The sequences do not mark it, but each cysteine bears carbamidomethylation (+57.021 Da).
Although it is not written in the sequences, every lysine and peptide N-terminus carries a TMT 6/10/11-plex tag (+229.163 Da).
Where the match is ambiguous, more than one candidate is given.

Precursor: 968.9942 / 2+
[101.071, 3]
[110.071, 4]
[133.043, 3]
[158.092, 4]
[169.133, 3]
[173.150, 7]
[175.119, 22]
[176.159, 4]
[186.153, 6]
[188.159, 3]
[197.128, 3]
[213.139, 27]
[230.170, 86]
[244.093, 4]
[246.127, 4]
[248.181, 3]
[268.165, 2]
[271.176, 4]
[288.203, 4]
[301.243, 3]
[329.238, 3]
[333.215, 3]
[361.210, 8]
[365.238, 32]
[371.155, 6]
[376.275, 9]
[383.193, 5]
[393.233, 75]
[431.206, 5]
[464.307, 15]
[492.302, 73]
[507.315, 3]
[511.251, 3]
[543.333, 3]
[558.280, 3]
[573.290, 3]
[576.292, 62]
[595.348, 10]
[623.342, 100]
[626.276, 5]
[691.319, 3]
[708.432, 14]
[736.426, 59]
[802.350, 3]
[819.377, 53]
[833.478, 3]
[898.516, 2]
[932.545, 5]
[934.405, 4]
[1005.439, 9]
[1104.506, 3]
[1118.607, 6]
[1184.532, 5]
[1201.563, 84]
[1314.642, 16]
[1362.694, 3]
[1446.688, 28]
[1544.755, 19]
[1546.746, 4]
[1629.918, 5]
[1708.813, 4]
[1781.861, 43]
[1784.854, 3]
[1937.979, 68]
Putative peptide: YVMLPVADQDQCIR (prob. 99%)
Modifications: only the fixed ones | Elemental formula: C81[13C]4H138N21[15N]O25S2 | Theoretical neutral mass: 1935.9749 Da | Precursor mass error: -0.6 ppm | Intensity explained: 76% | Backbone bonds with an ion: 12 of 13 | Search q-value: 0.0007 | Species: Homo sapiens | Neutral mass: 1935.974 Da
Peaks accounted for: 101.071: Imm-Q, 133.043: Imm-C(cam), 158.092: y_1-NH3, 169.133: internal-PV-CO, 175.119: y_1, 197.128: internal-PV, 230.170: whole tag, 244.093: internal-DQ, 268.165: internal-PVA, 271.176: y_2-NH3, 288.203: y_2, 365.238: a_1, 383.193: internal-PVAD, 393.233: b_1, 431.206: y_3-NH3, 464.307: a_2, 492.302: b_2, 511.251: internal-PVADQ, 558.280: y_4-H2O, 576.292: y_4, 595.348: a_3, 623.342: b_3, 626.276: internal-PVADQD, 691.319: y_5, 708.432: a_4, 736.426: b_4, 802.350: y_6-NH3, 819.377: y_6, 833.478: b_5, 932.545: b_6, 934.405: y_7, 1005.439: y_8, 1104.506: y_9, 1118.607: b_8, 1184.532: y_10-NH3, 1201.563: y_10, 1314.642: y_11, 1544.755: y_13

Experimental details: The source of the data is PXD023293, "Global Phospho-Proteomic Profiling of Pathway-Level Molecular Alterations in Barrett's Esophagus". Sample organism: Homo sapiens. Sample conditions: material: esophageal biopsy; multiplexed: Barrett's esophagus, paired adjacent normal and non-Barrett's control biopsies. Cleaved with trypsin. Mass spectrometer used: Q Exactive HF-X. Fragments with a clear isotope pattern were recalculated as singly charged ions.